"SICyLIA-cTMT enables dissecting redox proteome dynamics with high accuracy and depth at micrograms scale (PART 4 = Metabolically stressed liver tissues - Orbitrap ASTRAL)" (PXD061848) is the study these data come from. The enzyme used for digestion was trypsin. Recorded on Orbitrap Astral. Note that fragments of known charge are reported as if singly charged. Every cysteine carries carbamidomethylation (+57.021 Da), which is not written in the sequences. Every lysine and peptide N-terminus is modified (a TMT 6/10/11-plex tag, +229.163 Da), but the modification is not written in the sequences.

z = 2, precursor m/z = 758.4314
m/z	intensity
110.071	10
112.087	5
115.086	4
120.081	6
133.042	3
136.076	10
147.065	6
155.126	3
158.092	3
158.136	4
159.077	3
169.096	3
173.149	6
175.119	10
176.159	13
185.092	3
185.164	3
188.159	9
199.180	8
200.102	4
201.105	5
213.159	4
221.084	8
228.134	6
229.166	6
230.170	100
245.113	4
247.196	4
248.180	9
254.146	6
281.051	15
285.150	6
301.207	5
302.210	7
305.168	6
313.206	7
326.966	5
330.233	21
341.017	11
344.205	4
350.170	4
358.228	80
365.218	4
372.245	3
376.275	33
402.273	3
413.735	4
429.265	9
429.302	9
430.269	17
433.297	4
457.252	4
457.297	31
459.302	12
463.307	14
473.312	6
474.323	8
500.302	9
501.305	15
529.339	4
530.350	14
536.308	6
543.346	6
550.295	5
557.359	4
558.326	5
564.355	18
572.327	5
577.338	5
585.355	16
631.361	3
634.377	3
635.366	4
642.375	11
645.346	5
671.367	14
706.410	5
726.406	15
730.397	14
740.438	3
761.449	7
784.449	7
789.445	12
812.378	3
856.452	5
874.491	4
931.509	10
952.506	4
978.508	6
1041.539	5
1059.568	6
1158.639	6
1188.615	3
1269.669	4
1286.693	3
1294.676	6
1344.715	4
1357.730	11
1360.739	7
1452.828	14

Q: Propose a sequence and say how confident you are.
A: QVQGFYTSK
Posterior probability: 0.99
Alternative assignments: n/a

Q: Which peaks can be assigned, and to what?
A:
mz,ion
120.081,imm(F)
136.076,imm(Y)
230.170,tag ion
330.233,a1
358.228,b1
376.275,y1
429.302,a2
457.252,y6-H2O 2+
457.297,b2
463.307,y2
557.359,a3
564.355,y3
585.355,b3
642.375,b4
761.449,a5
789.445,b5
874.491,y5
931.509,y6
952.506,b6
1059.568,y7
1158.639,y8

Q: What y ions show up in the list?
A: y1, y2, y3, y5, y6, y7 and y8.

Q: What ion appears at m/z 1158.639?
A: m/z 1158.639 is identified as y8, representing the last 8 residues (VQGFYTSK), charge 1+.

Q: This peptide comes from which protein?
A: Dihydropyrimidine dehydrogenase [NADP(+)] (Dpyd, Q8CHR6), residues 299 to 307.

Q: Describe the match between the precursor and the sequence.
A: Error in ppm: -1.1 (calculated m/z 758.4322).